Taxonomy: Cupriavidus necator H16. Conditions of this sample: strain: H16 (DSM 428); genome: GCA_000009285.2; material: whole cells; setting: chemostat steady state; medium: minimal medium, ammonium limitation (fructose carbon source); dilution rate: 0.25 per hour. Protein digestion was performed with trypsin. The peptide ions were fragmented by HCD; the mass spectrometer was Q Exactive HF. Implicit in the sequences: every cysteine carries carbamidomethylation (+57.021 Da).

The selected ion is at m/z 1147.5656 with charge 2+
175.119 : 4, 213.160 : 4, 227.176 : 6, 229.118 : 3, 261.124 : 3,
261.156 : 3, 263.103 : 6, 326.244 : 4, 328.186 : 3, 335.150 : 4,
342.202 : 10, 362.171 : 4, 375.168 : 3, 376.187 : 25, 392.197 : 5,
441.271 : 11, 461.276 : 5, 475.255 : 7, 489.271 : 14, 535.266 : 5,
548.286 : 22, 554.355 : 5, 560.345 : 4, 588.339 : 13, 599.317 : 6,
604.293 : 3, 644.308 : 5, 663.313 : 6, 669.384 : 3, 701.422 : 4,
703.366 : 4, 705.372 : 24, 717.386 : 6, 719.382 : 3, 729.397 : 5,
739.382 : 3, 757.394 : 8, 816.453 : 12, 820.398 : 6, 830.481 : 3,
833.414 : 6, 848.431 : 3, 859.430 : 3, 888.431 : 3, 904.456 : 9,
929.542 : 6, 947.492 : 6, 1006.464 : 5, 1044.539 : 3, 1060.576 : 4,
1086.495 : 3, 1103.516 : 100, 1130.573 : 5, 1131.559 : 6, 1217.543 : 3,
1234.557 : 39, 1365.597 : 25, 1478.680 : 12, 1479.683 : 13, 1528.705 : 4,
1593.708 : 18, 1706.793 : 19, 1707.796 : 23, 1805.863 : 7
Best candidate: FDLLVLDLMMPGEDGLSICR (high, 99%)
Modified residues: only the fixed ones; Precursor error: +0.4 ppm; Cleavages seen: 15 of 19; Protein: Response regulator, OmpR-family (ompR, Q0KBM3); Position in protein: 50-69; Residues whose order the peaks leave open: F1-D2, G12-E13, G15-L16, S17-I18
Fragment matches:
175.119  y1+
213.160  int LV
227.176  int LL
229.118  int DL
263.103  b2+
326.244  int LLV
328.186  int VLD
335.150  y2+
342.202  int DLL
376.187  b3+
441.271  int DLLV
461.276  a4+
489.271  b4+
535.266  y4+
560.345  a5+
588.339  b5+
701.422  b6+
705.372  y6+
816.453  b7+
820.398  y7+
929.542  b8+
1006.464  y9+
1060.576  b9+
1086.495  y10-NH3+
1103.516  y10+
1234.557  y11+
1365.597  y12+
1478.680  y13+
1479.683  y13+ isotope
1593.708  y14+
1706.793  y15+
1707.796  y15+ isotope
1805.863  y16+